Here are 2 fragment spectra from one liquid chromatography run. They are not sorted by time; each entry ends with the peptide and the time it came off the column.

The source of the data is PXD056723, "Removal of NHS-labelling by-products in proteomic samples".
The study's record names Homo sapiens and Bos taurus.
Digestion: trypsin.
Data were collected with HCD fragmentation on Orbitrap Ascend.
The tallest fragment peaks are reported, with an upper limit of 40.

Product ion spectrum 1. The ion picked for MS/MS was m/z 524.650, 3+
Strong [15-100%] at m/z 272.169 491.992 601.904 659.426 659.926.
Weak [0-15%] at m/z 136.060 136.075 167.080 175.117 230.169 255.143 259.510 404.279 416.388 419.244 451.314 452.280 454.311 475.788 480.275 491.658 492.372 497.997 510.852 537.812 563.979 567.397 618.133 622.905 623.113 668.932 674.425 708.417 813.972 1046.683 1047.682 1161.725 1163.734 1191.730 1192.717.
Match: [+304.2071]-VK[+304.2071]AIIS[+79.9663]PR (firm)
Annotated peaks: 491.992 = prec-H3PO4³⁺, 272.169 = y2, 601.904 = b6-H3PO4²⁺, 175.117 = y1, 510.852 = b4²⁺, 454.311 = b3²⁺, 567.397 = b5²⁺, 404.279 = b1, 255.143 = y2-NH3
Recorded at 67.4 min

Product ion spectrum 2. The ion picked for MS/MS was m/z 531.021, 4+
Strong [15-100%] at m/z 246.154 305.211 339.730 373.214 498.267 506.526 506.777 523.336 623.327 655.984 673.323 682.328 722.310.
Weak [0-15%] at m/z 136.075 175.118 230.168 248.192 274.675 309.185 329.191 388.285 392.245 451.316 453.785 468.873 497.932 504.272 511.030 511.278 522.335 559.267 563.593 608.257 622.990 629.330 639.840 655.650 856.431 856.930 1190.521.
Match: [+304.2071]-SRS[+79.9663]QPC[+57.0215]DLDARK[+304.2071] (firm)
Annotated peaks: 339.730 = y3²⁺, 673.323 = b9-H3PO4²⁺, 722.310 = b9²⁺, 506.526 = prec-H3PO4⁴⁺, 506.777 = prec-H3PO4⁴⁺ isotope, 373.214 = b4-H3PO4²⁺, 305.211 = tag ion, 639.840 = y8²⁺, 453.785 = y5²⁺, 392.245 = b1, 309.185 = b3-H3PO4²⁺, 559.267 = b7-H3PO4²⁺, 451.316 = y1, 608.257 = b7²⁺, 274.675 = b2²⁺
Recorded at 29.4 min